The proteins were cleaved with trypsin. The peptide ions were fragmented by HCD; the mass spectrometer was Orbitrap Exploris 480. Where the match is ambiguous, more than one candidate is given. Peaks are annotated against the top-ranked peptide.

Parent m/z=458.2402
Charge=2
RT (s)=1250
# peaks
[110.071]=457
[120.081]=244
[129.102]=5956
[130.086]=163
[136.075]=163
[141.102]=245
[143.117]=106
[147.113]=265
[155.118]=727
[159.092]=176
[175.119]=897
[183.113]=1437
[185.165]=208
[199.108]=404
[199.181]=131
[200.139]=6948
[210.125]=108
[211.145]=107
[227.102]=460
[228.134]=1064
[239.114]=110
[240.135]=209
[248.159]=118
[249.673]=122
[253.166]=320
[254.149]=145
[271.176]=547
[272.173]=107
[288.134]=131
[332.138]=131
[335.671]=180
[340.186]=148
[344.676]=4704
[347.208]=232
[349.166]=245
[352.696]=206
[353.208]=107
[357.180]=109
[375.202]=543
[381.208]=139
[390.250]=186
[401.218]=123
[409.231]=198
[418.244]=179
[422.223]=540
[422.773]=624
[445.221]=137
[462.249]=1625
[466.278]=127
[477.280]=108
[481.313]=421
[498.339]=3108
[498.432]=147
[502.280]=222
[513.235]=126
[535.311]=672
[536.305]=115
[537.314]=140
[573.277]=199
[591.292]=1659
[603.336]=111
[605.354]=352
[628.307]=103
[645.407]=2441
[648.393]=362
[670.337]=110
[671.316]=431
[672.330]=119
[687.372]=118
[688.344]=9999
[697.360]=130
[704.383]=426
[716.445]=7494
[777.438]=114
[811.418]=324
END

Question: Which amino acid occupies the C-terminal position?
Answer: R, arginine.

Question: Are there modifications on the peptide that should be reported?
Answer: Yes, it is modified: propionamide on C6.

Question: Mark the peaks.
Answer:
175.119	y1 +R
349.166	y2 +C[+71.0371]
462.249	y3 +L
591.292	y4 +E
688.344	y5 +P
344.676	y5 2+
401.218	y6 2+ +L
228.134	b2 +NL
332.138	y2-NH3
445.221	y3-NH3
573.277	y4-H2O
670.337	y5-H2O
671.316	y5-NH3
335.671	y5-H2O 2+
210.125	b2-H2O
200.139	a2
199.108	int(PE-CO)
211.145	int(LP)
227.102	int(PE)
340.186	int(LPE)

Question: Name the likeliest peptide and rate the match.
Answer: NLPELC[+71.0371]R
ID confidence: very likely
Alternatives: none

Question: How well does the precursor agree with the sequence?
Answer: Referenced to the computed m/z of 458.2395, the error is +1.6 ppm.

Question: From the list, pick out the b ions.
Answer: b2.